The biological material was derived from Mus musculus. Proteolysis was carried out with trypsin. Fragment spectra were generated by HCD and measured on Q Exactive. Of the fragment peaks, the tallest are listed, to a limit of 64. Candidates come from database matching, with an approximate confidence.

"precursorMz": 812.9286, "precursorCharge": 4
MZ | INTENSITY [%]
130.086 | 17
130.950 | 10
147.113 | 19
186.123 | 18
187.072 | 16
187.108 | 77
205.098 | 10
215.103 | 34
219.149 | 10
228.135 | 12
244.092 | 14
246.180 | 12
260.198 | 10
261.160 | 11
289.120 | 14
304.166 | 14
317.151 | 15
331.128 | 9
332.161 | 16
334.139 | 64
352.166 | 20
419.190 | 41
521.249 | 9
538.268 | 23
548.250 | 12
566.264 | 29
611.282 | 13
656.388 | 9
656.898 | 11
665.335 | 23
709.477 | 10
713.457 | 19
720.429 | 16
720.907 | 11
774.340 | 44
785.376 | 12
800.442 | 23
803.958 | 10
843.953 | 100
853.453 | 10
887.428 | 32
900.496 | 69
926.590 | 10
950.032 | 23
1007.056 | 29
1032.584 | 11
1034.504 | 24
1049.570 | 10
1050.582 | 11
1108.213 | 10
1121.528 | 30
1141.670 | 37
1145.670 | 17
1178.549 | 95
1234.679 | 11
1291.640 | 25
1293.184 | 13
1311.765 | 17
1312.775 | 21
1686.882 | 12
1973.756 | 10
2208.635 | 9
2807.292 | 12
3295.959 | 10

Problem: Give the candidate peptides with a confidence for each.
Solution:
#1 DVFGFVAGSDQLNVISC[+57.0215]QGLSQGRPGISLVK: 99%

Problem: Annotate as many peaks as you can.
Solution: y(1)-NH3 130.086; y(1) 147.113; a(2) 187.108; int(FG) 205.098; b(2) 215.103; int(LN) 228.135; int(DQ) 244.092; y(2) 246.180; int(VFG) 304.166; int(SDQ) 331.128; int(FGF) 352.166; b(4) 419.190; a(5) 538.268; b(5)-H2O 548.250; b(5) 566.264; y(13)++ 656.388; b(6) 665.335; y(7) 713.457; y(14)++ 720.429; y(15)++ 800.442; y(16)++ 843.953; y(17)++ 900.496; y(9) 926.590; y(18)++ 950.032; y(19)++ 1007.056; y(11) 1141.670; y(13) 1311.765; y(13) iso1 1312.775; y(16) 1686.882

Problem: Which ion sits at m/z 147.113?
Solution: The ion observed at m/z 147.113 is y(1). It represents the last residue (K), charge 1+.

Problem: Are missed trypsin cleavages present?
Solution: Missed sites: 0.

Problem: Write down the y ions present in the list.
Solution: y1, y2, y7, y9, y11, y13, y14, y15, y16, y17, y18 and y19.